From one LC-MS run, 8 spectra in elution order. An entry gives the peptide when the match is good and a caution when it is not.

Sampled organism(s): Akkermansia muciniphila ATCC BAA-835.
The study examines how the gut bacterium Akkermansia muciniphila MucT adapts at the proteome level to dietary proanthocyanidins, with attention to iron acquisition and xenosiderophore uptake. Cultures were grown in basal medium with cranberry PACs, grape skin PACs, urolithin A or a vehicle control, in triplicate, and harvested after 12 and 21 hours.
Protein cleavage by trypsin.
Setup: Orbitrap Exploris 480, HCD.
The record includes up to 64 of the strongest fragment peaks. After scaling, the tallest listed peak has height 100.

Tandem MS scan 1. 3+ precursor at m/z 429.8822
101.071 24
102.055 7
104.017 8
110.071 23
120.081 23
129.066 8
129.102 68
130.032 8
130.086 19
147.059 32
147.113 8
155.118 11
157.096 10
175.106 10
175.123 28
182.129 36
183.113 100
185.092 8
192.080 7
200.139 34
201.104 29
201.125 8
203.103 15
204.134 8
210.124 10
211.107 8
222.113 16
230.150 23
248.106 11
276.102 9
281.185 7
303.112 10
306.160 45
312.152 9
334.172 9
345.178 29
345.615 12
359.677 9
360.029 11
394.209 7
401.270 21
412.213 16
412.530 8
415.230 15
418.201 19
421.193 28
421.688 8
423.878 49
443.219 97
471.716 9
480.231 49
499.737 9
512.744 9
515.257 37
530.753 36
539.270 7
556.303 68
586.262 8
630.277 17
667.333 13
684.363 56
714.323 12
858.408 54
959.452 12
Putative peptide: QVTTC[+71.0371]QLHMR
Certainty: 0.90
Matched peaks:
101.071 24 a1
102.055 7 n/a
104.017 8 n/a
110.071 23 imm H
120.081 23 n/a
129.066 8 n/a
129.102 68 n/a
130.032 8 n/a
130.086 19 n/a
147.059 32 n/a
147.113 8 n/a
155.118 11 n/a
157.096 10 n/a
175.106 10 n/a
175.123 28 n/a
182.129 36 n/a
183.113 100 VT-H2O internal
185.092 8 TT-H2O internal
192.080 7 n/a
200.139 34 a2
201.104 29 n/a
201.125 8 VT internal
203.103 15 TT internal
204.134 8 n/a
210.124 10 b2-H2O
211.107 8 b2-NH3
222.113 16 y3++
230.150 23 n/a
248.106 11 TC[+71.0371]-CO internal
276.102 9 TC[+71.0371] internal
281.185 7 n/a
303.112 10 C[+71.0371]Q internal
306.160 45 y2
312.152 9 b3-NH3
334.172 9 y5-NH3++
345.178 29 n/a
345.615 12 n/a
359.677 9 n/a
360.029 11 n/a
394.209 7 n/a
401.270 21 n/a
412.213 16 n/a
412.530 8 n/a
415.230 15 n/a
418.201 19 n/a
421.193 28 y6-NH3++
421.688 8 n/a
423.878 49 p-H2O+++
443.219 97 y3
471.716 9 y7-NH3++
480.231 49 y7++
499.737 9 n/a
512.744 9 n/a
515.257 37 n/a
530.753 36 y8++
539.270 7 n/a
556.303 68 y4
586.262 8 b5-H2O
630.277 17 n/a
667.333 13 y5-NH3
684.363 56 y5
714.323 12 b6-H2O
858.408 54 y6
959.452 12 y7

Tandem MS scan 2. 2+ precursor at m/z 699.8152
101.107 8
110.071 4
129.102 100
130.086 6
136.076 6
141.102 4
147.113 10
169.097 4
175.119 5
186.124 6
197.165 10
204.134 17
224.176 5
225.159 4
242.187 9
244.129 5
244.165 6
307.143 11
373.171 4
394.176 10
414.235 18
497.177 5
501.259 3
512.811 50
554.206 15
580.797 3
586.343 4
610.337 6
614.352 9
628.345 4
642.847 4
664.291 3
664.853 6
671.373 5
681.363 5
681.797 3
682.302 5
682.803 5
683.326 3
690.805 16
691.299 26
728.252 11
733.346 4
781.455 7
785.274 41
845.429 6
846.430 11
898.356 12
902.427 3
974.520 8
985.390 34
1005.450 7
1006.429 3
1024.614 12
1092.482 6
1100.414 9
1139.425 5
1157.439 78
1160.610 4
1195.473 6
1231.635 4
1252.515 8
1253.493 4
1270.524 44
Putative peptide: KLGDSLGC[+71.0371]GCSCGK
Certainty: 0.90
Matched peaks:
101.107 8 a1
110.071 4 n/a
129.102 100 y1-H2O
130.086 6 y1-NH3
136.076 6 n/a
141.102 4 n/a
147.113 10 y1
169.097 4 n/a
175.119 5 n/a
186.124 6 y2-H2O
197.165 10 n/a
204.134 17 y2
224.176 5 b2-H2O
225.159 4 b2-NH3
242.187 9 b2
244.129 5 n/a
244.165 6 n/a
307.143 11 y3
373.171 4 LGDS internal
394.176 10 y4
414.235 18 b4
497.177 5 n/a
501.259 3 n/a
512.811 50 n/a
554.206 15 y6
580.797 3 n/a
586.343 4 n/a
610.337 6 n/a
614.352 9 b6
628.345 4 n/a
642.847 4 n/a
664.291 3 n/a
664.853 6 n/a
671.373 5 b7
681.363 5 n/a
681.797 3 n/a
682.302 5 n/a
682.803 5 n/a
683.326 3 n/a
690.805 16 p-H2O++
691.299 26 p-NH3++
728.252 11 y7
733.346 4 n/a
781.455 7 n/a
785.274 41 y8
845.429 6 n/a
846.430 11 n/a
898.356 12 y9
902.427 3 n/a
974.520 8 n/a
985.390 34 y10
1005.450 7 b10
1006.429 3 n/a
1024.614 12 n/a
1092.482 6 b11
1100.414 9 y11
1139.425 5 y12-H2O
1157.439 78 y12
1160.610 4 n/a
1195.473 6 n/a
1231.635 4 n/a
1252.515 8 b13
1253.493 4 y13-NH3
1270.524 44 y13

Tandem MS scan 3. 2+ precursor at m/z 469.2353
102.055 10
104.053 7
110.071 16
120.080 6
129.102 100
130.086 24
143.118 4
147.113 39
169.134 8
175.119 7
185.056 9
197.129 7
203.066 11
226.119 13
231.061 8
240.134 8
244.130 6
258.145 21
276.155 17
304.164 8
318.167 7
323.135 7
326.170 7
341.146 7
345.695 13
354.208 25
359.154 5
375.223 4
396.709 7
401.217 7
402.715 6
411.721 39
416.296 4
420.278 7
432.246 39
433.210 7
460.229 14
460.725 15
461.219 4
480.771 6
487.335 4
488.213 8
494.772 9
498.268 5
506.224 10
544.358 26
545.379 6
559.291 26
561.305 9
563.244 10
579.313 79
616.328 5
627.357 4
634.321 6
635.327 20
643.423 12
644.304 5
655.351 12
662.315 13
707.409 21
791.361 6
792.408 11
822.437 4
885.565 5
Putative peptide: DDKFGVEK
Certainty: 0.99
Matched peaks:
102.055 10 imm E
104.053 7 n/a
110.071 16 n/a
120.080 6 imm F
129.102 100 y1-H2O
130.086 24 y1-NH3
143.118 4 n/a
147.113 39 y1
169.134 8 n/a
175.119 7 n/a
185.056 9 n/a
197.129 7 n/a
203.066 11 a2
226.119 13 n/a
231.061 8 b2
240.134 8 n/a
244.130 6 DK internal
258.145 21 y2-H2O
276.155 17 y2
304.164 8 FGV internal
318.167 7 n/a
323.135 7 n/a
326.170 7 n/a
341.146 7 b3-H2O
345.695 13 y6-NH3++
354.208 25 y6++
359.154 5 b3
375.223 4 y3
396.709 7 n/a
401.217 7 n/a
402.715 6 y7-H2O++
411.721 39 y7++
416.296 4 n/a
420.278 7 n/a
432.246 39 y4
433.210 7 FGVE internal
460.229 14 p-H2O++
460.725 15 p-NH3++
461.219 4 n/a
480.771 6 n/a
487.335 4 n/a
488.213 8 b4-H2O
494.772 9 n/a
498.268 5 n/a
506.224 10 b4
544.358 26 n/a
545.379 6 n/a
559.291 26 n/a
561.305 9 y5-H2O
563.244 10 b5
579.313 79 y5
616.328 5 n/a
627.357 4 n/a
634.321 6 a6
635.327 20 n/a
643.423 12 n/a
644.304 5 b6-H2O
655.351 12 n/a
662.315 13 b6
707.409 21 y6
791.361 6 b7
792.408 11 n/a
822.437 4 y7
885.565 5 n/a

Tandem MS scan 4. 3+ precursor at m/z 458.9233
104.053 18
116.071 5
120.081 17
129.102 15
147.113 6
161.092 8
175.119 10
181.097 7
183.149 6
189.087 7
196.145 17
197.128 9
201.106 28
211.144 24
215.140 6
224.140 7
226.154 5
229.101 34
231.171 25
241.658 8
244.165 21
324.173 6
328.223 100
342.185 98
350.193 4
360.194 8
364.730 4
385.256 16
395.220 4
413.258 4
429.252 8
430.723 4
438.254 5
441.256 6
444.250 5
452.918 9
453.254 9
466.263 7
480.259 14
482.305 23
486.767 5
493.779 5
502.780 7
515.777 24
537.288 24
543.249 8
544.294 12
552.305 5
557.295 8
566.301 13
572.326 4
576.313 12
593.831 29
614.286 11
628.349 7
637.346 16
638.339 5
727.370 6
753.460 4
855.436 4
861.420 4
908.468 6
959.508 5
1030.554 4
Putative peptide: unassigned

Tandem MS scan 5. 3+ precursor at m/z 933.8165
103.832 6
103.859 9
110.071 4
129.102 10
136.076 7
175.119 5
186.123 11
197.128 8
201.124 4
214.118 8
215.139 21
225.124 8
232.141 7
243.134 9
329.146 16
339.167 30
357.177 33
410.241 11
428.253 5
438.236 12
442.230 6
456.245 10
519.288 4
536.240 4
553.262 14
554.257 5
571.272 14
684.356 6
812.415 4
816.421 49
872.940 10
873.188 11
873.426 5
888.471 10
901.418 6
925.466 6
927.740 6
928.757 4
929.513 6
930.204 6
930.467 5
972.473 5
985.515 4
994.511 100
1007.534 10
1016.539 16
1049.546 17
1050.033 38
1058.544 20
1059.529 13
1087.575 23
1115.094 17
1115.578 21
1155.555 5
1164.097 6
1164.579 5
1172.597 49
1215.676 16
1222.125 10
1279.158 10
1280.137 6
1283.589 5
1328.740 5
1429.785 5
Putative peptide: EINVDIQPDC[+71.0371]TATLKASIPAETTAAR
Certainty: 0.70
Next best: anything else (0.30)
Matched peaks:
103.832 6 n/a
103.859 9 n/a
110.071 4 n/a
129.102 10 n/a
136.076 7 n/a
175.119 5 y1
186.123 11 NV-CO internal
197.128 8 n/a
201.124 4 SI internal
214.118 8 NV internal
215.139 21 a2
225.124 8 b2-H2O
232.141 7 n/a
243.134 9 b2
329.146 16 NVD internal
339.167 30 b3-H2O
357.177 33 b3
410.241 11 n/a
428.253 5 a4
438.236 12 b4-H2O
442.230 6 INVD internal
456.245 10 b4
519.288 4 y5
536.240 4 n/a
553.262 14 b5-H2O
554.257 5 n/a
571.272 14 b5
684.356 6 b6
812.415 4 b7
816.421 49 y8
872.940 10 n/a
873.188 11 n/a
873.426 5 n/a
888.471 10 y17++
901.418 6 n/a
925.466 6 n/a
927.740 6 n/a
928.757 4 n/a
929.513 6 y9
930.204 6 n/a
930.467 5 n/a
972.473 5 n/a
985.515 4 y19-H2O++
994.511 100 y19++
1007.534 10 n/a
1016.539 16 y10
1049.546 17 y20-H2O++
1050.033 38 y20-NH3++
1058.544 20 y20++
1059.529 13 n/a
1087.575 23 y11
1115.094 17 y21++
1115.578 21 n/a
1155.555 5 n/a
1164.097 6 n/a
1164.579 5 n/a
1172.597 49 y22++
1215.676 16 y12
1222.125 10 y23++
1279.158 10 y24++
1280.137 6 n/a
1283.589 5 n/a
1328.740 5 y13
1429.785 5 n/a

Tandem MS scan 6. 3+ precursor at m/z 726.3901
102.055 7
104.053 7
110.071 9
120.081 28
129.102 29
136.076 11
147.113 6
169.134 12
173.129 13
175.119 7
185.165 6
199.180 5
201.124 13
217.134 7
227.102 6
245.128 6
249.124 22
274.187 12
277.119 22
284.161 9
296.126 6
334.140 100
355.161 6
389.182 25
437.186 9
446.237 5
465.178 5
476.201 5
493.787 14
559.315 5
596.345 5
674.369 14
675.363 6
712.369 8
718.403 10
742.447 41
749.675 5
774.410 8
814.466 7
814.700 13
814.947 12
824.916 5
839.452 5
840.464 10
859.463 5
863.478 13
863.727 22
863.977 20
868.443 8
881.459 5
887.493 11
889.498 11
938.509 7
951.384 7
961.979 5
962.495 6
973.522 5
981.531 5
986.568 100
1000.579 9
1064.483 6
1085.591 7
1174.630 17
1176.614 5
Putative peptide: TSLLLDGEPAGTAVLKNFSDK isolated at M+1
Certainty: 0.60
Next best: anything else (0.40)
Matched peaks:
102.055 7 imm E
104.053 7 n/a
110.071 9 n/a
120.081 28 imm F
129.102 29 y1-H2O
136.076 11 n/a
147.113 6 y1
169.134 12 n/a
173.129 13 n/a
175.119 7 n/a
185.165 6 n/a
199.180 5 n/a
201.124 13 n/a
217.134 7 n/a
227.102 6 n/a
245.128 6 n/a
249.124 22 n/a
274.187 12 n/a
277.119 22 n/a
284.161 9 b3-H2O
296.126 6 n/a
334.140 100 n/a
355.161 6 n/a
389.182 25 n/a
437.186 9 n/a
446.237 5 n/a
465.178 5 n/a
476.201 5 n/a
493.787 14 n/a
559.315 5 n/a
596.345 5 n/a
674.369 14 y13++
675.363 6 n/a
712.369 8 n/a
718.403 10 n/a
742.447 41 n/a
749.675 5 n/a
774.410 8 n/a
814.466 7 n/a
814.700 13 n/a
814.947 12 n/a
824.916 5 y16++
839.452 5 n/a
840.464 10 n/a
859.463 5 n/a
863.478 13 n/a
863.727 22 n/a
863.977 20 n/a
868.443 8 n/a
881.459 5 y17++
887.493 11 n/a
889.498 11 n/a
938.509 7 n/a
951.384 7 n/a
961.979 5 n/a
962.495 6 n/a
973.522 5 n/a
981.531 5 n/a
986.568 100 n/a
1000.579 9 n/a
1064.483 6 n/a
1085.591 7 n/a
1174.630 17 n/a
1176.614 5 n/a

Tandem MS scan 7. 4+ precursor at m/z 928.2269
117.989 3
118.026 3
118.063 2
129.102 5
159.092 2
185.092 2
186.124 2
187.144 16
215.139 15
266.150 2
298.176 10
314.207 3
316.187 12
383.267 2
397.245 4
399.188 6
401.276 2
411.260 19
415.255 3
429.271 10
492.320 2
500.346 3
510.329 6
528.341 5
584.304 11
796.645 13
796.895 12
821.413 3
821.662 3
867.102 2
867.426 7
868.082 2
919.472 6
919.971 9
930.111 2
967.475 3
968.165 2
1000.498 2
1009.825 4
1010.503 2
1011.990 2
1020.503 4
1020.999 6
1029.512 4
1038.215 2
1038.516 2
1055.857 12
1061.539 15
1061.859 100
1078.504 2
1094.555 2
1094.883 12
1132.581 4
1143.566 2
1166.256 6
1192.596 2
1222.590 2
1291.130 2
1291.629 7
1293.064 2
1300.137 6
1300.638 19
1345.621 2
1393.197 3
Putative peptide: TLTLVPSVDGKPYALDSDGNC[+71.0371]WRVYPFIERAR
Certainty: 0.30
Next best: anything else (0.70)
Matched peaks:
117.989 3 n/a
118.026 3 n/a
118.063 2 n/a
129.102 5 n/a
159.092 2 imm W
185.092 2 n/a
186.124 2 n/a
187.144 16 a2
215.139 15 b2
266.150 2 y4++
298.176 10 b3-H2O
314.207 3 TLV internal
316.187 12 b3
383.267 2 n/a
397.245 4 LVPS internal
399.188 6 PSVD internal
401.276 2 a4
411.260 19 b4-H2O
415.255 3 n/a
429.271 10 b4
492.320 2 n/a
500.346 3 a5
510.329 6 b5-H2O
528.341 5 b5
584.304 11 PSVDGK internal
796.645 13 n/a
796.895 12 n/a
821.413 3 n/a
821.662 3 n/a
867.102 2 y21+++
867.426 7 n/a
868.082 2 n/a
919.472 6 y14++
919.971 9 y14++ iso1
930.111 2 n/a
967.475 3 n/a
968.165 2 n/a
1000.498 2 n/a
1009.825 4 n/a
1010.503 2 n/a
1011.990 2 y16-NH3++
1020.503 4 y16++
1020.999 6 y16++ iso1
1029.512 4 n/a
1038.215 2 n/a
1038.516 2 n/a
1055.857 12 n/a
1061.539 15 y27+++
1061.859 100 n/a
1078.504 2 n/a
1094.555 2 y28+++
1094.883 12 n/a
1132.581 4 n/a
1143.566 2 n/a
1166.256 6 n/a
1192.596 2 n/a
1222.590 2 n/a
1291.130 2 y21-H2O++
1291.629 7 y21-NH3++
1293.064 2 n/a
1300.137 6 y21++
1300.638 19 n/a
1345.621 2 n/a
1393.197 3 n/a

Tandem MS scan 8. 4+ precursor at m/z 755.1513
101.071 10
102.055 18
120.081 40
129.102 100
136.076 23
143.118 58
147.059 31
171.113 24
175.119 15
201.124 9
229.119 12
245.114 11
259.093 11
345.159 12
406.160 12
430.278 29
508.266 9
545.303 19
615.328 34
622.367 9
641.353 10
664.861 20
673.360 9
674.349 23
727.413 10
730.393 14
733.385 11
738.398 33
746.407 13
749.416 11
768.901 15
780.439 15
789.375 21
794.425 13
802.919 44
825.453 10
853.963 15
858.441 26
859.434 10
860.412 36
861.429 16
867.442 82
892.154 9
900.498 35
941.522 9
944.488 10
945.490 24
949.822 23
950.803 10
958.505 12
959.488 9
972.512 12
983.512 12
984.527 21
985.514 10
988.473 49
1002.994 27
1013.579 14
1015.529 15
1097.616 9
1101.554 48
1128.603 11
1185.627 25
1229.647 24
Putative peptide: GIC[+71.0371]SIKGGLLDGVEEFVKIQADEDGVVR
Certainty: 0.90
Matched peaks:
101.071 10 imm Q
102.055 18 imm E
120.081 40 imm F
129.102 100 n/a
136.076 23 n/a
143.118 58 a2
147.059 31 n/a
171.113 24 b2
175.119 15 y1
201.124 9 SI internal
229.119 12 LD internal
245.114 11 n/a
259.093 11 EE internal
345.159 12 b3
406.160 12 EEF internal
430.278 29 y4
508.266 9 n/a
545.303 19 y5
615.328 34 y11++
622.367 9 n/a
641.353 10 n/a
664.861 20 y12++
673.360 9 n/a
674.349 23 y6
727.413 10 n/a
730.393 14 b7
733.385 11 n/a
738.398 33 y13++
746.407 13 n/a
749.416 11 n/a
768.901 15 n/a
780.439 15 n/a
789.375 21 y7
794.425 13 n/a
802.919 44 y14++
825.453 10 n/a
853.963 15 n/a
858.441 26 y15-H2O++
859.434 10 n/a
860.412 36 y8
861.429 16 n/a
867.442 82 y15++
892.154 9 n/a
900.498 35 b9
941.522 9 n/a
944.488 10 n/a
945.490 24 y17++
949.822 23 y26+++
950.803 10 n/a
958.505 12 n/a
959.488 9 n/a
972.512 12 n/a
983.512 12 n/a
984.527 21 n/a
985.514 10 n/a
988.473 49 y9
1002.994 27 y18++
1013.579 14 b10
1015.529 15 n/a
1097.616 9 n/a
1101.554 48 y10
1128.603 11 b11
1185.627 25 b12
1229.647 24 y11